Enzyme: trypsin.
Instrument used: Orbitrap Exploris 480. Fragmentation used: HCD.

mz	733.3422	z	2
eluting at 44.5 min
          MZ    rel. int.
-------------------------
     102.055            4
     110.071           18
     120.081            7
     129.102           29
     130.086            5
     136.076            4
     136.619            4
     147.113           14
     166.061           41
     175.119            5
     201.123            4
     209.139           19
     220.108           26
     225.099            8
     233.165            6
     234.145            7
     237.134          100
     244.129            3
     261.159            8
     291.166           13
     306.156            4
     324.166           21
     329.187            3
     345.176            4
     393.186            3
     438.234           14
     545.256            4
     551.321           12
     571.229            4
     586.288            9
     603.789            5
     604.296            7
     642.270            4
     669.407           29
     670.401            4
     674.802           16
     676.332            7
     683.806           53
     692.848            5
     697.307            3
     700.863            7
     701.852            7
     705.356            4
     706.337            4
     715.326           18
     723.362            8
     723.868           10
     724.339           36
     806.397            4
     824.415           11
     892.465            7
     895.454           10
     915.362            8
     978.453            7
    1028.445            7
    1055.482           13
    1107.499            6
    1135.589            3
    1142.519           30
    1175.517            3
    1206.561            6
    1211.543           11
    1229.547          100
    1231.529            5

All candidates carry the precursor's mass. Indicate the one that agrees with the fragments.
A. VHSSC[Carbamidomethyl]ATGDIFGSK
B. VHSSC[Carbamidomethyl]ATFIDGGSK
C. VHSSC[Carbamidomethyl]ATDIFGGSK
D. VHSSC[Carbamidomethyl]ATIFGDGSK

Best fit: A

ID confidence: 99%
Marked peaks: 110.07 Imm-H, 120.08 Imm-F, 129.10 y1-H2O, 130.09 y1-NH3, 147.11 y1, 209.14 a2, 225.10 int. HS, 233.17 int. IF-CO, 234.15 y2, 237.13 b2, 261.16 int. IF, 291.17 y3, 306.16 b3-H2O, 324.17 b3, 393.19 b4-H2O, 438.23 y4, 551.32 y5, 571.23 b5, 642.27 b6, 674.80 y13-H2O^2, 683.81 y13^2, 705.36 y7-H2O, 706.34 y7-NH3, 723.36 y7, 724.34 prec-H2O^2, 806.40 y8-H2O, 824.42 y8, 895.45 y9, 915.36 b9, 1028.45 b10, 1055.48 y10, 1142.52 y11, 1175.52 b11, 1211.54 y12-H2O, 1229.55 y12